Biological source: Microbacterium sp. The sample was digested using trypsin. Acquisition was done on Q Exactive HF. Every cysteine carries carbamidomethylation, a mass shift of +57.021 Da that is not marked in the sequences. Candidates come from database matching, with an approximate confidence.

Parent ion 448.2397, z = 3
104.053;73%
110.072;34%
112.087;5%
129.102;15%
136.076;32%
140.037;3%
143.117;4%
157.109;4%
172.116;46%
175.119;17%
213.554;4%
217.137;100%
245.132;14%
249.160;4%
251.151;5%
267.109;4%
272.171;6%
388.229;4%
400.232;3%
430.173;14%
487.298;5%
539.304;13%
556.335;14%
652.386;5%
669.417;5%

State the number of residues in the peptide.
Number of residues: 11.

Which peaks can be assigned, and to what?
175.119 [y1], 272.171 [y2], 556.335 [y5], 669.417 [y6], 245.132 [b2], 157.109 [y1-H2O], 539.304 [y5-NH3], 652.386 [y6-NH3], 217.137 [a2], 251.151 [int(HL)], 267.109 [int(EH)], 430.173 [int(YEH)], 104.053 [Imm-M], 110.072 [Imm-H], 112.087 [Imm-R-NH3], 136.076 [Imm-Y]

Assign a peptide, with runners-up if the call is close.
MLYEHLGARPR
P(correct): 0.99
Alternative assignments: nothing close

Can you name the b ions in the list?
b2.

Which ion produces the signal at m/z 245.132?
The ion b2 gives the peak at m/z 245.132; it corresponds to the first 2 residues (ML), charge 1+.